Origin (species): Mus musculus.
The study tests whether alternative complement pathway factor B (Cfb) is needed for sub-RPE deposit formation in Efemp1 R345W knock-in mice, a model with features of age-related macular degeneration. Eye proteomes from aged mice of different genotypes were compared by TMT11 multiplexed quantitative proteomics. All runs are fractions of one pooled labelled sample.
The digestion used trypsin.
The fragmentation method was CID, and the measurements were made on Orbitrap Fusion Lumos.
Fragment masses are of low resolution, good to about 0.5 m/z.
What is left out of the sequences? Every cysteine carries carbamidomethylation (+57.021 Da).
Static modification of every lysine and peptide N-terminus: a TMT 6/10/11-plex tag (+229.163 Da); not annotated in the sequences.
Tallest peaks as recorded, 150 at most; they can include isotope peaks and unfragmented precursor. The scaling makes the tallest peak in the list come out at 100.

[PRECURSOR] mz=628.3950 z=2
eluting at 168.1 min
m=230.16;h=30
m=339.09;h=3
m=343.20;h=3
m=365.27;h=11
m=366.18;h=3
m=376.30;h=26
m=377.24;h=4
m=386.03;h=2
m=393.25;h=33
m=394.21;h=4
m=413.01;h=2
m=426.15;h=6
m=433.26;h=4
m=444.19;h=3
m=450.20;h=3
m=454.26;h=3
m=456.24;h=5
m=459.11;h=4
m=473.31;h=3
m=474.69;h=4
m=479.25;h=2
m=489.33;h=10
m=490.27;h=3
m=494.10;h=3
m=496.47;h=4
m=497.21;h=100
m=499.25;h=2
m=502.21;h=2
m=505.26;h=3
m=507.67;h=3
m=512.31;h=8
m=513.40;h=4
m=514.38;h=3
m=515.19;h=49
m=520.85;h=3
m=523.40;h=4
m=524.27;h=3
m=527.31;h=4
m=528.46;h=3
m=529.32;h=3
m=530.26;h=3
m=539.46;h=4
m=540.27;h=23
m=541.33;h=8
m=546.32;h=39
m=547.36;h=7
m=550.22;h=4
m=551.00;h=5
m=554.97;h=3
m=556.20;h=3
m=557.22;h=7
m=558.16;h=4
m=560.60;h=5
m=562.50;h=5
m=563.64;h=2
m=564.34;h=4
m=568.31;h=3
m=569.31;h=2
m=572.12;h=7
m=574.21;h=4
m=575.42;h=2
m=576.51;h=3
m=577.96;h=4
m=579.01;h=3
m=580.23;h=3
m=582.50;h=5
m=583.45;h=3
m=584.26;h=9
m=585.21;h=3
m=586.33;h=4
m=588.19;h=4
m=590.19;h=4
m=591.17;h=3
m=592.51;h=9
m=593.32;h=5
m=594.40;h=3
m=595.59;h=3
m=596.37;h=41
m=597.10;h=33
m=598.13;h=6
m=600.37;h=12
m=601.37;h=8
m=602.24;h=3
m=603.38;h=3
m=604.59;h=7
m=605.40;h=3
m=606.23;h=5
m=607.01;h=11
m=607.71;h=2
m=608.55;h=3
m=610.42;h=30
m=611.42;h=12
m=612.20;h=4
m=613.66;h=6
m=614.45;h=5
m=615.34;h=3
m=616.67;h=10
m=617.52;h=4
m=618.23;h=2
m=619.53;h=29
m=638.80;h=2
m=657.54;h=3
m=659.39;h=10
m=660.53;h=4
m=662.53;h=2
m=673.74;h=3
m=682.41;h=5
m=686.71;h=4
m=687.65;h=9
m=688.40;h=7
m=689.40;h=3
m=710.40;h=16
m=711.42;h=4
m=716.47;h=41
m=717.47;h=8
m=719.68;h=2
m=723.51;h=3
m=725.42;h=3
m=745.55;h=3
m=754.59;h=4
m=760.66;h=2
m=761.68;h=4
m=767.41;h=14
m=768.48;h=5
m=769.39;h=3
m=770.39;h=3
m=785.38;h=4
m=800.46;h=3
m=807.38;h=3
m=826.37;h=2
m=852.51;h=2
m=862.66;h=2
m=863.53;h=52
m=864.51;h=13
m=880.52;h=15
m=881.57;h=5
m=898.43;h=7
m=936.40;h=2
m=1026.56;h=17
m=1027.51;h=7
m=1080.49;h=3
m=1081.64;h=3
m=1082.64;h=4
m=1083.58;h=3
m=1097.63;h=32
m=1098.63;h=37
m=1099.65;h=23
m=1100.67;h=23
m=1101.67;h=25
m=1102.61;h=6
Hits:
1. YFGLGLK (99%)
Mods: only the fixed ones; Error: +1.0 ppm; Cleavages seen: 6 of 6; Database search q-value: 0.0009; Protein match: Guanylate-binding protein 7 (Gbp7, Q91Z40); Residues whose order the peaks leave open: none
Peak assignments:
mz,ion
365.27,a1
376.30,y1
377.24,y1 isotope
393.25,b1
394.21,b1 isotope
489.33,y2
490.27,y2 isotope
512.31,a2
540.27,b2
541.33,b2 isotope
546.32,y3
547.36,y3 isotope
619.53,precursor-H2O++
659.39,y4
660.53,y4 isotope
710.40,b4
711.42,b4 isotope
716.47,y5
717.47,y5 isotope
767.41,b5
768.48,b5 isotope
863.53,y6
864.51,y6 isotope
880.52,b6
881.57,b6 isotope